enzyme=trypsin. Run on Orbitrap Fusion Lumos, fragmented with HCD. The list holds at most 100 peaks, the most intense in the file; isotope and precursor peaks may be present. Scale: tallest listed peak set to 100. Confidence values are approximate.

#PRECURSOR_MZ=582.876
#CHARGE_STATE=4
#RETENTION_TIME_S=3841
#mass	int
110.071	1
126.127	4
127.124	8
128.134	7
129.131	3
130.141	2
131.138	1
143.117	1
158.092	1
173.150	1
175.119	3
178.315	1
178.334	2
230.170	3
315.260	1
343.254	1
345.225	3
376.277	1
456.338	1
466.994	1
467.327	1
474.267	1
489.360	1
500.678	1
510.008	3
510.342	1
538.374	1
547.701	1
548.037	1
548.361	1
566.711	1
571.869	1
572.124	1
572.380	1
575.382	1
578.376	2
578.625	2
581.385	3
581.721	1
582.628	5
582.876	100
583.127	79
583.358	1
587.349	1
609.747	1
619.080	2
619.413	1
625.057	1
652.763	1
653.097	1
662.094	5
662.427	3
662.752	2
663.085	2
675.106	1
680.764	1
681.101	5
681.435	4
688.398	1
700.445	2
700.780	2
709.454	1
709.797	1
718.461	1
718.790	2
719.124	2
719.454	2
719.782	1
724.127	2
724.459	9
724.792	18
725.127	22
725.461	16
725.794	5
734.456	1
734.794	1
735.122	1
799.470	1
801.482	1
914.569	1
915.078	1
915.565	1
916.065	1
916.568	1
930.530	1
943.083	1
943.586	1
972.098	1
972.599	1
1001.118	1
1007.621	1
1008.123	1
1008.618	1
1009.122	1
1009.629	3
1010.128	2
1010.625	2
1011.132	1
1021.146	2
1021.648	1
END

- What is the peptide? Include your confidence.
  [+229.1629]-ILVK[+229.1629]K[+229.1629]EELTLEGIR
Match confidence: very high, 99%

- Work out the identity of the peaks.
  582.876 [precursor 4+]; 583.127 [precursor 4+ 13C]; 127.124 [reporter ion]; 128.134 [reporter ion]; 681.101 [b12 3+]; 662.094 [b11 3+]; 126.127 [reporter ion]; 681.435 [b12 3+ 13C]; 510.008 [b7 3+]; 175.119 [y1]; 129.131 [reporter ion]; 345.225 [y3]; 230.170 [whole tag]; 662.427 [b11 3+ 13C]; 718.790 [b13 3+]; 719.124 [b13 3+ 13C]; 662.752 [y13 3+]; 663.085 [y13 3+ 13C]; 619.080 [b10 3+]; 578.376 [precursor-H2O 4+]; 130.141 [reporter ion]; 1021.146 [b12 2+]; 719.454 [b13 3+ 13C2]; 578.625 [precursor-NH3 4+]; 510.342 [b7 3+ 13C]; 619.413 [b10 3+ 13C]; 466.994 [b6 3+]; 801.482 [y7]; 547.701 [b8 3+]; 343.254 [b1]; 1021.648 [b12 2+ 13C]; 719.782 [b13 3+ 13C3]; 131.138 [reporter ion]; 930.530 [y8]; 158.092 [y1-NH3]; 587.349 [y5]; 315.260 [a1]; 688.398 [y6]; 625.057 [y12 3+]; 548.037 [b8 3+ 13C]; 456.338 [b2]; 467.327 [b6 3+ 13C]; 474.267 [y4]